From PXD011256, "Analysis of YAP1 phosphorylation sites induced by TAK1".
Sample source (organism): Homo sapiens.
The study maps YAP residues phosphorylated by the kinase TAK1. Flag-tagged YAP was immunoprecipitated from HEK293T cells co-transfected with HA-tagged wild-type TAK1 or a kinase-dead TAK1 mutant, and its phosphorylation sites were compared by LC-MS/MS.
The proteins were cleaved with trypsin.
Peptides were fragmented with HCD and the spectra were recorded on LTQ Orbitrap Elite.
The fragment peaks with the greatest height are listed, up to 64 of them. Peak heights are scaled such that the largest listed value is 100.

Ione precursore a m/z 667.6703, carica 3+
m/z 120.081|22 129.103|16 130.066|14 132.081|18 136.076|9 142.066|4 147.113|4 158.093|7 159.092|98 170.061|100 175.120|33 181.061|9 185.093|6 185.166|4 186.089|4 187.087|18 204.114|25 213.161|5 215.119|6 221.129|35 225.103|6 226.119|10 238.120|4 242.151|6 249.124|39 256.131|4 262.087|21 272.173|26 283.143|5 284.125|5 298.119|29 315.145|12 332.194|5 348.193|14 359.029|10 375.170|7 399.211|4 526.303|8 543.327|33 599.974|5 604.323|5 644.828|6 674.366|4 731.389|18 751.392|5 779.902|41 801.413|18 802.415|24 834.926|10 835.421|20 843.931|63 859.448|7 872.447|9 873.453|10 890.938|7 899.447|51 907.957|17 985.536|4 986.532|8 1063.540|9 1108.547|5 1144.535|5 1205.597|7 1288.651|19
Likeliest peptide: WQQGGRPQGFQGMPSAIR
Certainty: 0.99
Modified residues: none; Calculated mass: 1999.9799 Da; Cleavages seen: 11 of 17; Taxon: Homo sapiens; Precursor neutral mass: 1999.989 Da; Residues the ladder does not order: G5-R6, P7-Q8, G9-F10, P14-I17
Marked peaks: 159.092 is immonium W | 843.931 is y16++ | 899.447 is y17-NH3++ | 779.902 is y15++ | 543.327 is y5 | 175.120 is y1 | 298.119 is b2-NH3 | 120.081 is immonium F | 835.421 is y16-NH3++ | 1288.651 is y12 | 731.389 is y7 | 907.957 is y17++ | 315.145 is b2 | 226.119 is int(PQ) | 834.926 is y16-H2O++ | 1063.540 is y10 | 526.303 is y5-NH3 | 859.448 is y8 | 158.093 is y1-NH3 | 644.828 is y12++ | 185.093 is int(PS) | 751.392 is y14++ | 283.143 is int(PQG) | 674.366 is y6 | 399.211 is int(QGGR) | 186.089 is int(QG) | 256.131 is int(PSA) | 238.120 is int(PSA-H2O)